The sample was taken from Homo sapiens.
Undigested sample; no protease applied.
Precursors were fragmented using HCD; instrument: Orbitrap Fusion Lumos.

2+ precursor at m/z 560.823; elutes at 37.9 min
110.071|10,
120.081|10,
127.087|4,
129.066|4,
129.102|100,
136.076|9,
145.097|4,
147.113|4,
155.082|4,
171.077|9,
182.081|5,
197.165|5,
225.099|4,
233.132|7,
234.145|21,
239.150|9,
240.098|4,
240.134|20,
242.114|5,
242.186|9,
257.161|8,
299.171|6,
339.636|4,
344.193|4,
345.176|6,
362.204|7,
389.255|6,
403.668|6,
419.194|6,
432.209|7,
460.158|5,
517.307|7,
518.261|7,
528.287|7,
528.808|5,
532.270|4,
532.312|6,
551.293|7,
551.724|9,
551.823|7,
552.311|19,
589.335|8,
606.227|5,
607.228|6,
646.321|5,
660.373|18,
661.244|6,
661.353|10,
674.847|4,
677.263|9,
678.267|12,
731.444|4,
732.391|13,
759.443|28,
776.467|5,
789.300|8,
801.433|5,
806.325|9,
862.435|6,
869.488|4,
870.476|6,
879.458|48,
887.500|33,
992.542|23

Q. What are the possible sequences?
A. KLFAEAVQKS (almost certain, 99%)

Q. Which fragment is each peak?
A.
m/z 234.145: y2
m/z 362.204: y3
m/z 532.312: y5
m/z 661.353: y6
m/z 732.391: y7
m/z 879.458: y8
m/z 992.542: y9
m/z 242.186: b2
m/z 389.255: b3
m/z 589.335: b5
m/z 660.373: b6
m/z 759.443: b7
m/z 887.500: b8
m/z 344.193: y3-18
m/z 345.176: y3-17
m/z 862.435: y8-17
m/z 869.488: b8-18
m/z 870.476: b8-17
m/z 731.444: a7
m/z 552.311: prec-17^2
m/z 257.161: int QK
m/z 299.171: int AVQ
m/z 419.194: int FAEA
m/z 120.081: imm. F

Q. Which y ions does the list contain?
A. y2, y3, y5, y6, y7, y8 and y9.

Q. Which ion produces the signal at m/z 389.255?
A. The ion at m/z 389.255 is b3, corresponding to the first 3 residues (KLF), charge 1+.

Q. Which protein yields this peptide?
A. Carbamoyl-phosphate synthase [ammonia], mitochondrial (CPS1, P31327), residues 1471 to 1480.

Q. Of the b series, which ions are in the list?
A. b2, b3, b5, b6, b7 and b8.